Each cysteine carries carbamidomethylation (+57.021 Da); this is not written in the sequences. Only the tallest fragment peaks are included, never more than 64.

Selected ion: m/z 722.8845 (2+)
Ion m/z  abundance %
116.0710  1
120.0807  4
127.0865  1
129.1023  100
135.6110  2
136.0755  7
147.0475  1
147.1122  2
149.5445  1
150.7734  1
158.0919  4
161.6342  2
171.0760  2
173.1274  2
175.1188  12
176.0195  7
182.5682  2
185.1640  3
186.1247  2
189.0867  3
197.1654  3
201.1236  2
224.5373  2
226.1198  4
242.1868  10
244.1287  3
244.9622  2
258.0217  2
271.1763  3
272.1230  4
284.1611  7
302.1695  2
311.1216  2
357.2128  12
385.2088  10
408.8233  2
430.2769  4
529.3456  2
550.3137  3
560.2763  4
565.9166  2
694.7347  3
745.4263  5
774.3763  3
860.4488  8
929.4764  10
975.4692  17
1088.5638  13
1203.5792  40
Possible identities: {"IKDLN(deam)DSEVAALR": "near certain, 99%"}
Mods: deamidation on N5 | Formula: C61H105N17O23 | Theoretical neutral mass: 1443.7569 Da | Error: -1.7 ppm | Matched intensity: 38% | Bonds covered: 8 of 12 | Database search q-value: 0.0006 | Source protein: Small ribosomal subunit protein uS13 (rpsM, Q31L28) | Location: 45-57 | Taxon: Synechococcus elongatus | Observed mass: 1443.754 Da | Stretches of unproven order: I1-K2, S7-E8, A10-L12
Matched peaks: y11 (1203.5792); y9 (975.4692); y10 (1088.5638); b3 (357.2128); y1 (175.1188); b2 (242.1868); y8 (860.4488); y7 (745.4263); y1-NH3 (158.0919); y4 (430.2769); y2-NH3 (271.1763); y5 (529.3456)

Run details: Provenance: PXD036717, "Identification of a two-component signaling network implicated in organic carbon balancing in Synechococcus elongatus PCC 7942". The sample was sourced from Synechococcus elongatus PCC 7942 = FACHB-805. The sample: strain: PCC 7942; material: cells; genotype: sucrose export strain (CscB-SPS); extract: streptavidin-enriched biotinylated proteins; comparison: ManS-APEX2 bait versus parent strain without fusion. Protease: trypsin. The data come from Q Exactive. Fragment m/z values are singly charged equivalents where a charge could be assigned, and as recorded otherwise.